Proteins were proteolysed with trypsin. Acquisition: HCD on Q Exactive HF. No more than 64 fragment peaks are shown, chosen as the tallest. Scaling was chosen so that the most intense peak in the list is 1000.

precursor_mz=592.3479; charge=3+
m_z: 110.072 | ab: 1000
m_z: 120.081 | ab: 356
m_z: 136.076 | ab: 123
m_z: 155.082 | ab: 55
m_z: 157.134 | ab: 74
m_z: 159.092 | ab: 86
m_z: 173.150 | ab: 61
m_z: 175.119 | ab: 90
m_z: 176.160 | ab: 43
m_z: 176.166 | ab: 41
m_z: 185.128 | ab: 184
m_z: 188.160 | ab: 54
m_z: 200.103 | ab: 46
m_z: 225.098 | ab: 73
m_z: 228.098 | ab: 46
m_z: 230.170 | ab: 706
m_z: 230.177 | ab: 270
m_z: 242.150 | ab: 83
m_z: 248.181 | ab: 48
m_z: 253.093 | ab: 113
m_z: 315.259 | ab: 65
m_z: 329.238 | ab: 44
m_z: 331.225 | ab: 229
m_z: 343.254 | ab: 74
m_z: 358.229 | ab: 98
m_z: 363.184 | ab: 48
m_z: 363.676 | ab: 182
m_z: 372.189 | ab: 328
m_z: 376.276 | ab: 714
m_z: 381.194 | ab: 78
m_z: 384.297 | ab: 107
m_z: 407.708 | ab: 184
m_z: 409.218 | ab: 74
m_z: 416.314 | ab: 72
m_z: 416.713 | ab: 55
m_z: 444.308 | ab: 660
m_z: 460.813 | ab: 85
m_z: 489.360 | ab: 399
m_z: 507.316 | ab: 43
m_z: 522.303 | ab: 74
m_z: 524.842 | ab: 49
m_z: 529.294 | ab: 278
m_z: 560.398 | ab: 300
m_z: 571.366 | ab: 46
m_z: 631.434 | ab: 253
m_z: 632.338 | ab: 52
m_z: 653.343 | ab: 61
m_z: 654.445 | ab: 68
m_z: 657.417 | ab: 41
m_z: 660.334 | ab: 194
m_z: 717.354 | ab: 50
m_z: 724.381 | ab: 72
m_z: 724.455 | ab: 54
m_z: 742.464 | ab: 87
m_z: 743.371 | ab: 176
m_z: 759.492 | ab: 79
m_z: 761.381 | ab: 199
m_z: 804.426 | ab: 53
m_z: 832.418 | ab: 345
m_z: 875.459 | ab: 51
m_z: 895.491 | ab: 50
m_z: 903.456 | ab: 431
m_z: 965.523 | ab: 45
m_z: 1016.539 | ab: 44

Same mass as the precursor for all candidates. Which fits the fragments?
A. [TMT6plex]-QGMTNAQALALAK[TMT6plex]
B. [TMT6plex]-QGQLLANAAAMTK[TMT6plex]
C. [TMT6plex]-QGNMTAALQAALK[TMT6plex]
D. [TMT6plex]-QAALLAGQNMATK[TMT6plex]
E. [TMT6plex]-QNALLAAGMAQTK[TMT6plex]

C, sequence [TMT6plex]-QGNMTAALQAALK[TMT6plex]. Looking at matched b and y ions, we get 6 for A, 2 for B, 12 for C, 2 for D and 2 for E.

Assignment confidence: very high
Annotation:
  230.170 whole tag
  358.229 b1
  376.276 y1
  489.360 y2
  529.294 b3
  560.398 y3
  631.434 y4
  632.338 a4
  660.334 b4
  742.464 y5-NH3
  743.371 b5-H2O
  759.492 y5
  761.381 b5
  804.426 a6
  832.418 b6
  875.459 a7
  903.456 b7
  1016.539 b8